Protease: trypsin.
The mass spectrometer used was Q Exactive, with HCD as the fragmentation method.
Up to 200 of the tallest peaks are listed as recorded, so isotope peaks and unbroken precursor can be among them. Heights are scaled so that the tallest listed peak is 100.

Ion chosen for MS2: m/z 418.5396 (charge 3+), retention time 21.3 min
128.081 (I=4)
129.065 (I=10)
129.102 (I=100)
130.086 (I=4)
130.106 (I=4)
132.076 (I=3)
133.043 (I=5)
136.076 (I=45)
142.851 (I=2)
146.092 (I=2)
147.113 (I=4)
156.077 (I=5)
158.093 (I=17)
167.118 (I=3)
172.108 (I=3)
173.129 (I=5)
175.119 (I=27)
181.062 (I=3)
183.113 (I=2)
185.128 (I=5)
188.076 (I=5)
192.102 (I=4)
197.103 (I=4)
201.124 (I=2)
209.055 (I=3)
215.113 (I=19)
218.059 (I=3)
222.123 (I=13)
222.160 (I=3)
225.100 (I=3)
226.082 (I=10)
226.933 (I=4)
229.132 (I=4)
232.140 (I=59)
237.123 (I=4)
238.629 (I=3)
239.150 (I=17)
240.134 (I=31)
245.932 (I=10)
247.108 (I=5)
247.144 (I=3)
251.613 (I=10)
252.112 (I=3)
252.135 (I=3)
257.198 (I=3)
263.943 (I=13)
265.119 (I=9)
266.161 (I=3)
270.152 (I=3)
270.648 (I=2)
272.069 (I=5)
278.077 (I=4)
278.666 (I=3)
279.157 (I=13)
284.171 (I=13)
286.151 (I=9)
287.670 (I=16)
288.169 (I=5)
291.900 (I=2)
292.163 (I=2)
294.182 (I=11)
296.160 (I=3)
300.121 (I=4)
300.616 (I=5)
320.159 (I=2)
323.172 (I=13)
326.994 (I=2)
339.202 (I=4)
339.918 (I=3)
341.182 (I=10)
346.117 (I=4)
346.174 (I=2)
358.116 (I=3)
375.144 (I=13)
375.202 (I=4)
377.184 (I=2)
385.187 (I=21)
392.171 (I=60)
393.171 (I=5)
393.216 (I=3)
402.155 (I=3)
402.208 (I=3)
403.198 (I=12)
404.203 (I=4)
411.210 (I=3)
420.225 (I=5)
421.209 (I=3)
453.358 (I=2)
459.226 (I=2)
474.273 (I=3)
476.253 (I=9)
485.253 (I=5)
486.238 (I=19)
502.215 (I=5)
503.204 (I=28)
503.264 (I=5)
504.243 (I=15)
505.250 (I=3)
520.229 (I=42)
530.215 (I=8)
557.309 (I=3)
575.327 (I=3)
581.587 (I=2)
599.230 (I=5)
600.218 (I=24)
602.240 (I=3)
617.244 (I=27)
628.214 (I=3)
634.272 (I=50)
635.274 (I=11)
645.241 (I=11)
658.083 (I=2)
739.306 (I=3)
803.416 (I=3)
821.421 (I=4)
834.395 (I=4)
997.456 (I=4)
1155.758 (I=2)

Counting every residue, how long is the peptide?
Number of residues: 10.

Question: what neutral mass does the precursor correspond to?
Subtract 1.00728 from the m/z and multiply the result by 3: 1252.597 Da.

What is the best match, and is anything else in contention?
QKYTVNQC[Carbamidomethyl]GR [0.99]

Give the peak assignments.
y3 at 392.171 | y2 at 232.140 | y5 at 634.272 | Imm-Y at 136.076 | y4 at 520.229 | b2-NH3 at 240.134 | y4-NH3 at 503.204 | y5-NH3 at 617.244 | y1 at 175.119 | y2-NH3 at 215.113 | y1-NH3 at 158.093 | b2-H2O at 239.150 | b4-NH3 at 504.243 | y3-NH3 at 375.144 | b3-NH3 at 403.198 | y5 isotope at 635.274 | internal YT at 265.119 | y3 isotope at 393.171 | Imm-C(cam) at 133.043 | internal YT-H2O at 247.108 | y3-NH3++ at 188.076 | b3 at 420.225 | b4-H2O at 503.264 | internal TV-CO at 173.129 | internal YT-CO at 237.123 | y7 at 834.395 | internal KYT-H2O at 375.202 | b3-NH3 isotope at 404.203 | y8 at 997.456 | internal QC[Carbamidomethyl]G at 346.117 | b4-H2O++ at 252.135 | internal C[Carbamidomethyl]G at 218.059 | internal KYT at 393.216 | b4-NH3 isotope at 505.250 | internal TV-H2O at 183.113 | internal TV at 201.124

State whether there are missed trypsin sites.
Missed after K2; count 1.

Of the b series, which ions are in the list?
b3.